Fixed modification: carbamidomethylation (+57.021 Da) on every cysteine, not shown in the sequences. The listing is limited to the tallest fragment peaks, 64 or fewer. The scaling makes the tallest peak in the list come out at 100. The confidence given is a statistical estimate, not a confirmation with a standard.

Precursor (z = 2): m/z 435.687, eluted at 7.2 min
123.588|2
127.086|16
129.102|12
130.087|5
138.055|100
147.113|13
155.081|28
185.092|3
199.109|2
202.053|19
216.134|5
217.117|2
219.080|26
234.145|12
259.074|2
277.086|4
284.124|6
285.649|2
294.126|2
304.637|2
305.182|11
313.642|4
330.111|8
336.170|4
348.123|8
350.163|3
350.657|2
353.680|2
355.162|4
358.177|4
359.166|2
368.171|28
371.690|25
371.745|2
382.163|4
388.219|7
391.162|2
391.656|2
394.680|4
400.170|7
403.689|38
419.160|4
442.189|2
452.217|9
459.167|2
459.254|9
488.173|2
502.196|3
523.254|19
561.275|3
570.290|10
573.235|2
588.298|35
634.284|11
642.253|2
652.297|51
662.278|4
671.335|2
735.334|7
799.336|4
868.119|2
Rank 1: AM[Oxidation]EAM[Oxidation]ASK
Confidence in the match: very strong, 99%
Theoretical neutral mass: 869.3623 Da | Matched intensity: 61% | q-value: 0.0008 | Protein: Biotin carboxylase (lpg1829, Q5ZUG9) | Position in protein: 132-139 | Protein's organism: Legionella pneumophila | Measured neutral mass: 869.359 Da | Residues the ladder does not order: none
Annotated peaks: 147.113: y1, 234.145: y2, 305.182: y3, 452.217: y4, 523.254: y5, 652.297: y6, 799.336: y7, 400.170: y7^2, 219.080: b2, 348.123: b3, 419.160: b4, 129.102: y1-H2O, 130.087: y1-NH3, 216.134: y2-H2O, 217.117: y2-NH3, 388.219: y4-CH4SO, 459.254: y5-CH4SO, 588.298: y6-CH4SO, 634.284: y6-H2O, 735.334: y7-CH4SO, 368.171: y7-CH4SO^2, 391.162: y7-H2O^2, 391.656: y7-NH3^2, 155.081: b2-CH4SO, 284.124: b3-CH4SO, 330.111: b3-H2O, 355.162: b4-CH4SO, 502.196: b5-CH4SO, 573.235: b6-CH4SO, 403.689: parent-CH4SO^2

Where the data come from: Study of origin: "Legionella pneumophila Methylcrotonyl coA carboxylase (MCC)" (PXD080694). The study's record names Legionella pneumophila subsp. pneumophila and Legionella pneumophila subsp. pneumophila str. Philadelphia 1. Sample details: strain: Philadelphia 1 (ATCC 33152); extract: StrepXT affinity purification, SDS-PAGE gel band. Enzymatic digestion was performed using trypsin. The instrument used was Orbitrap Exploris 240.